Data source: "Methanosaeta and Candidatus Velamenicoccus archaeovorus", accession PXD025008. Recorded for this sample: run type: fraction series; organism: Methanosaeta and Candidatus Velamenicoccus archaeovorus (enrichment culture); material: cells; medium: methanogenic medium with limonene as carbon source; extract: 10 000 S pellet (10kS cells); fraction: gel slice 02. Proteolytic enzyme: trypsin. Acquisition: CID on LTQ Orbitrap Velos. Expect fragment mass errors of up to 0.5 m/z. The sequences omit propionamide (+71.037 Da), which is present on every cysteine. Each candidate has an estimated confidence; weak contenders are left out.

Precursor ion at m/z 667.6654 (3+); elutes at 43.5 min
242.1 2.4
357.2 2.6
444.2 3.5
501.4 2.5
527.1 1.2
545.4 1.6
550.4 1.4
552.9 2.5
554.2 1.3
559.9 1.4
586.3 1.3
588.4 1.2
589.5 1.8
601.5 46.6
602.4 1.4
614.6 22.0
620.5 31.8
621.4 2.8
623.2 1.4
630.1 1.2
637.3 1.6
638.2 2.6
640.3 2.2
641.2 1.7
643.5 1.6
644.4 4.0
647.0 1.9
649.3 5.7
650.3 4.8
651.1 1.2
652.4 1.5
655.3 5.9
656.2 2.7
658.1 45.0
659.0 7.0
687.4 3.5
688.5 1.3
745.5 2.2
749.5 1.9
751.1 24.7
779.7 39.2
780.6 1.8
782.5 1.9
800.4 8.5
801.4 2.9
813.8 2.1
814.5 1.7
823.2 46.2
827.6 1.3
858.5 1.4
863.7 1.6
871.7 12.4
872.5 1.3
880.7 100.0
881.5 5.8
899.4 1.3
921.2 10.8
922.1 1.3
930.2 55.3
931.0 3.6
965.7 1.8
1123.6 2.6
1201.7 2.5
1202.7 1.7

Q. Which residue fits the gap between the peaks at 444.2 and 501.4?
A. Here the gap is 57.2, a match for glycine (G) with its residue mass of 57.0.

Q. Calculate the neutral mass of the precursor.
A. 1999.974 Da, the result of (m/z minus 1.00728) times 3.

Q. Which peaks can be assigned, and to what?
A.
* 552.9 = y10^2
* 1201.7 = y11 +P
* 601.5 = y11^2
* 658.1 = y12^2 +I
* 751.1 = y13^2 +W
* 779.7 = y14^2 +G
* 823.2 = y15^2 +S
* 880.7 = y16^2 +D
* 930.2 = y17^2 +V
* 620.5 = y17^3
* 242.1 = b3 +AAV
* 357.2 = b4 +D
* 444.2 = b5 +S
* 501.4 = b6 +G
* 687.4 = b7 +W
* 800.4 = b8 +I
* 871.7 = y16-H2O^2
* 921.2 = y17-H2O^2
* 614.6 = y17-H2O^3
* 688.5 = b7 13C
* 801.4 = b8 13C
* 1202.7 = y11 13C

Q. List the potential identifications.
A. AAVDSGWIPYSHQVGQTGK
Certainty: firm, 99%
Alternative assignments: none

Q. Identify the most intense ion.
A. Peak m/z 880.7 -> y16^2: the last 16 residues (DSGWIPYSHQVGQTGK), charge 2+.

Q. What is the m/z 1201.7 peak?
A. m/z 1201.7 is due to y11, that is, the last 11 residues (PYSHQVGQTGK), charge 1+.